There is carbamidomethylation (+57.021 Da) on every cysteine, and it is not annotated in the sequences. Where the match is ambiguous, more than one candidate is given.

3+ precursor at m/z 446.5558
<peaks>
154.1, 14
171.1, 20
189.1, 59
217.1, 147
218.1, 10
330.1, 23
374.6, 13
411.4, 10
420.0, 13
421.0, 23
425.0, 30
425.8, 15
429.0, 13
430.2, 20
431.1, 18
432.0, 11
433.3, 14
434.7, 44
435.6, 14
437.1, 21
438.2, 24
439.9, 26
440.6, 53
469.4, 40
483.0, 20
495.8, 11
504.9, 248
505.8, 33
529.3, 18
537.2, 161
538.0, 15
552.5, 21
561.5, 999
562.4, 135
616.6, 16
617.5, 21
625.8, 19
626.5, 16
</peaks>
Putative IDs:
* SEIATEVADM[Oxidation]KK (confidence 0.90)
Chemical formula: C55H96N14O22S
Bonds covered: 4 of 11
Source protein: Uncharacterized protein (CHLRE_03g182450v5, A8JH65)
Residues: 59-70
Species: Chlamydomonas reinhardtii
Order taken from the database: S1-E2, T5-A8, D9-K12
What each peak is:
189.1 → a2
217.1 → b2
330.1 → b3
440.6 → precursor-H2O+++
469.4 → y8++
504.9 → y9++
537.2 → y4
538.0 → y4 iso1
561.5 → y10++

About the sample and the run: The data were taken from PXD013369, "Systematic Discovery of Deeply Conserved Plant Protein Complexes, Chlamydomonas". Origin (species): Chlamydomonas reinhardtii. The sample: run type: fraction series; strain: UTEX 2337 (cell wall-less); material: whole cells; extract: nuclear extract (CelLytic PN kit); method: size exclusion fractionation (BioSep-SEC-s4000), Orbitrap Fusion; fraction: 34. Enzyme: trypsin. Low-resolution MS/MS; allow 0.5 m/z on fragment masses.